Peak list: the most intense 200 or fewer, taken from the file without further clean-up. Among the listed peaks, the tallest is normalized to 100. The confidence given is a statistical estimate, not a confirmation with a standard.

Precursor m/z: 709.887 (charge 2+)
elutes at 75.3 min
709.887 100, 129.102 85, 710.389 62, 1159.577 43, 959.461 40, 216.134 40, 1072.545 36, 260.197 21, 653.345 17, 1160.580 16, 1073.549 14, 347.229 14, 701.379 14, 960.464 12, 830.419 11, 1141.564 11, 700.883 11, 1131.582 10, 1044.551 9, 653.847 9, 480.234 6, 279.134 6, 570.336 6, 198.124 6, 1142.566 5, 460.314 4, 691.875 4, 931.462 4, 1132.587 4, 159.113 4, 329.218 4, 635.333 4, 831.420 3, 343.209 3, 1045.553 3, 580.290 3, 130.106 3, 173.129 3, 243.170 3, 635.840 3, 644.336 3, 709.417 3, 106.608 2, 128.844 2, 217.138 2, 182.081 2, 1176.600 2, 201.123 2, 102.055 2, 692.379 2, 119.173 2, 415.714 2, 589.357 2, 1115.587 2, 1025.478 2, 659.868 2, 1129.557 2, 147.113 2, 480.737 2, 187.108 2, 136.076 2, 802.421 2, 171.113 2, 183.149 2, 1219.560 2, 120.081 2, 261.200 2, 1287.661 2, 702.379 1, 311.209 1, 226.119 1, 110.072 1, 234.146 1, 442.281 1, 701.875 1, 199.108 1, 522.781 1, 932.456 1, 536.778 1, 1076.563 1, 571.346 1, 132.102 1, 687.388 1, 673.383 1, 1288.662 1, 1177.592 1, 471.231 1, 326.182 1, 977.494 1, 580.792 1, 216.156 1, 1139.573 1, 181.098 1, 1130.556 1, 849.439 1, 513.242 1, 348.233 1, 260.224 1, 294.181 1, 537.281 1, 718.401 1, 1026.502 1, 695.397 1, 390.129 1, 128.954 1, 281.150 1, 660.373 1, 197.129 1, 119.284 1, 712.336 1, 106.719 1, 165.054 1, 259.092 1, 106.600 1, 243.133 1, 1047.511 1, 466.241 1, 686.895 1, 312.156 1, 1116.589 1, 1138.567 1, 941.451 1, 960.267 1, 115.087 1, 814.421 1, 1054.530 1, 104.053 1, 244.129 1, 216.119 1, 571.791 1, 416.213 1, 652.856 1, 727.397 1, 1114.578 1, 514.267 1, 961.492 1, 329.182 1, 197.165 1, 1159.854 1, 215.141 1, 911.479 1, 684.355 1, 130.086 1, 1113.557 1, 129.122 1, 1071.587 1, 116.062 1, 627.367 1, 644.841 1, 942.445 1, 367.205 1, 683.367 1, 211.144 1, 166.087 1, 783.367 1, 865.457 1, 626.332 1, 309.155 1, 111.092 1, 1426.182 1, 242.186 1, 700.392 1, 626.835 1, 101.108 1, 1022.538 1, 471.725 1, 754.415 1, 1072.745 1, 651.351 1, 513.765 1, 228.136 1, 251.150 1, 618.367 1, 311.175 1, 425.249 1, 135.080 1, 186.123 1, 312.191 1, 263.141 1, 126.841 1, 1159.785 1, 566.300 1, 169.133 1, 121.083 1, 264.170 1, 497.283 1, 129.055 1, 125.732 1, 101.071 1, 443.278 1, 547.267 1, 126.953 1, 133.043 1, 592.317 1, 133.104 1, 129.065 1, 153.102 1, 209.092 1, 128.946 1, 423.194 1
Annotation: 132.102 y1 +L | 260.197 y2 +K | 347.229 y3 +S | 460.314 y4 +L | 589.357 y5 +E | 718.401 y6 +E | 849.439 y7 +M | 977.494 y8 +Q | 1076.563 y9 +V | 187.108 b2 +SV | 343.209 b3 +R | 442.281 b4 +V | 570.336 b5 +Q | 701.379 b6 +M | 830.419 b7 +E | 415.714 b7²⁺ | 959.461 b8 +E | 480.234 b8²⁺ | 1072.545 b9 +L | 536.778 b9²⁺ | 1159.577 b10 +S | 580.290 b10²⁺ | 644.336 b11²⁺ +K | 242.186 y2-H2O | 243.170 y2-NH3 | 329.218 y3-H2O | 571.346 y5-H2O | 700.392 y6-H2O | 326.182 b3-NH3 | 425.249 b4-NH3 | 683.367 b6-H2O | 684.355 b6-NH3 | 941.451 b8-H2O | 471.231 b8-H2O²⁺ | 471.725 b8-NH3²⁺ | 1054.530 b9-H2O | 1141.564 b10-H2O | 635.333 b11-H2O²⁺ | 159.113 a2 | 673.383 a6 | 802.421 a7 | 931.462 a8 | 1044.551 a9 | 1131.582 a10 | 700.883 prec-H2O²⁺ | 709.887 prec²⁺ | 173.129 internal LS-CO | 198.124 internal SK-H2O | 201.123 internal LS | 215.141 internal EL-CO | 216.134 internal SK | 228.136 internal VQ | 243.133 internal EL | 259.092 internal EE | 101.071 imm. Q | 101.108 imm. K | 102.055 imm. E | 104.053 imm. M | 217.138 internal SK iso1 | 261.200 y2 iso1 | 348.233 y3 iso1 | 416.213 b7²⁺ iso1 | 480.737 b8²⁺ iso1 | 537.281 b9²⁺ iso1 | 580.792 b10²⁺ iso1 | 635.840 b11-H2O²⁺ iso1 | 644.841 b11²⁺ iso1 | 702.379 b6 iso1 | 710.389 prec²⁺ iso1 | 831.420 b7 iso1 | 960.464 b8 iso1 | 1045.553 a9 iso1 | 1073.549 b9 iso1 | 1132.587 a10 iso1 | 1142.566 b10-H2O iso1 | 1160.580 b10 iso1
Leading candidate: SVRVQMEELSKL (99%)
Elemental formula: C60H107N17O20S
Intensity explained: 72%
Observed mass: 1417.759 Da

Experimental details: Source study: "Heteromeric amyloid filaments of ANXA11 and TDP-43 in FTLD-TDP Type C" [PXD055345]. Origin (species): Homo sapiens. The sample: material: prefrontal cortex, sarkosyl-insoluble filament extract; clinical group: FTLD-TDP type C; extract: sarkosyl-insoluble, chymotrypsin digest; fraction: 3. Peptides were generated by digestion with chymotrypsin. Instrument: Q Exactive Plus; fragmentation: HCD.